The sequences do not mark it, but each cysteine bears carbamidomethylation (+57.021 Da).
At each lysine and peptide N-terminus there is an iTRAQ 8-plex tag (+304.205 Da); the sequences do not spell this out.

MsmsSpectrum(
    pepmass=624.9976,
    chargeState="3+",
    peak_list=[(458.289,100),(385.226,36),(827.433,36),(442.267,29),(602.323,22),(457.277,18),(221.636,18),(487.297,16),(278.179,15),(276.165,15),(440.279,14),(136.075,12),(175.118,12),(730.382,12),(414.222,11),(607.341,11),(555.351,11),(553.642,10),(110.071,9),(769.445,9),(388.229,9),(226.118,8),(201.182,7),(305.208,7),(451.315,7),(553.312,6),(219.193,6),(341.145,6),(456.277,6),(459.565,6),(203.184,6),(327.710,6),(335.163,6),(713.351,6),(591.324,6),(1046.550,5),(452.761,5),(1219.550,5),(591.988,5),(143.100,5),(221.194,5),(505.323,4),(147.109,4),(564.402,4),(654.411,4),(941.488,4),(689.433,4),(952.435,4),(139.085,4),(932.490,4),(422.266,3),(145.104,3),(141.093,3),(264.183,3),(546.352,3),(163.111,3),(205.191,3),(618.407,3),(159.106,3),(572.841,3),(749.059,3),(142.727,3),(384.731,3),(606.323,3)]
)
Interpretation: HLVDYNPQDVAAAR
Match probability: 99%
Modified residues: only the fixed ones; Matched intensity: 50%; Protein match: Eukaryotic translation initiation factor 3 subunit E N-terminal domain-containing protein (PTTT1_LOCUS39589, A0A8J9TBR6); Taxon: Phaeodactylum tricornutum
Fragment assignments: y1 = 175.12, y4 = 388.23, y5 = 487.30, y6 = 602.32, y7 = 730.38, y8 = 827.43, y8 2+ = 414.22, y9 = 941.49, y11 = 1219.55, b1 = 442.27, b1 2+ = 221.64, b2 = 555.35, b2 2+ = 278.18, b3 = 654.41, b3 2+ = 327.71, b4 = 769.45, b4 2+ = 385.23, b5 = 932.49, b6 = 1046.55, y7-NH3 = 713.35, PQ internal = 226.12, PQD internal = 341.15, immonium H = 110.07, immonium Y = 136.08, cleaved tag = 305.21

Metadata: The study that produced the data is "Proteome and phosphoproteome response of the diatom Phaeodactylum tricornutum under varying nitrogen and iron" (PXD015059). This one is from Phaeodactylum tricornutum. Protease: trypsin. Instrument: LTQ Orbitrap Velos.